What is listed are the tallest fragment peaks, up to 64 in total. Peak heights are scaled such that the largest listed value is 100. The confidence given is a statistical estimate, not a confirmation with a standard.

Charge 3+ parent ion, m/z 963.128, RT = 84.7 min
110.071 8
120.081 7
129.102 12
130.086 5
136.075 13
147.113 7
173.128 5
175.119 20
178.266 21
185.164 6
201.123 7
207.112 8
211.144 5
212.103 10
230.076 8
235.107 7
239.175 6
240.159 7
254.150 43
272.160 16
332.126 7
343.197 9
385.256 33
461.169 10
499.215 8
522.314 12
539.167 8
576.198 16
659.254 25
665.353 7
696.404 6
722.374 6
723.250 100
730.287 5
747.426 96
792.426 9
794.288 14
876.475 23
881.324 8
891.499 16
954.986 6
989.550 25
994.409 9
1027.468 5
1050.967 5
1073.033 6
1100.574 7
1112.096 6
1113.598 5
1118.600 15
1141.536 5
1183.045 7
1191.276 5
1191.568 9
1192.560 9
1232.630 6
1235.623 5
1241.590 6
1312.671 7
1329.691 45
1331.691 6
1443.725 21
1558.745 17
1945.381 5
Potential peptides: {"ASLAYTFSQM[Oxidation]NVDNPNELEPQHPLR": "99%"}
Mods: oxidation on M10 | Chemical formula: C125H191N35O42S | Theoretical neutral mass: 2886.3607 Da | Intensity explained: 58% | Bonds covered: 14 of 24 | Protein: SNF1 protein kinase subunit beta-3 (GAL83, Q04739) | Location: 37-61 | Organism: Saccharomyces cerevisiae | Measured neutral mass: 2886.362 Da | Order not fixed by the main ion series: A1-L3, T6-V12, P20-Q21, P23-L24
What each peak is: y1 (175.119) | y3 (385.256) | y4 (522.314) | y6 (747.426) | y7 (876.475) | y8 (989.550) | y9 (1118.600) | y10 (1232.630) | y11 (1329.691) | y11(2+) (665.353) | y12 (1443.725) | y12(2+) (722.374) | y13 (1558.745) | y20(2+) (1191.568) | b3 (272.160) | b4 (343.197) | y9-H2O (1100.574) | y11-NH3 (1312.671) | y20-NH3(2+) (1183.045) | b3-H2O (254.150) | internal SL-CO (173.128) | internal SL (201.123) | internal AY-CO (207.112) | internal PL (211.144) | internal NP (212.103) | internal DN (230.076) | internal AY (235.107) | internal YTFS (499.215) | Imm-H (110.071) | Imm-F (120.081) | Imm-Y (136.075)

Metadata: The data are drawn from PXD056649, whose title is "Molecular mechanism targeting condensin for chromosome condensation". organism=Saccharomyces cerevisiae. Conditions of this sample: material: recombinant full-length Sgo1 with condensin holo-complex; treatment: BS3 crosslinking; extract: gel band, GluC then trypsin digest. Proteolytic enzyme: trypsin. MS used: Orbitrap Fusion Lumos.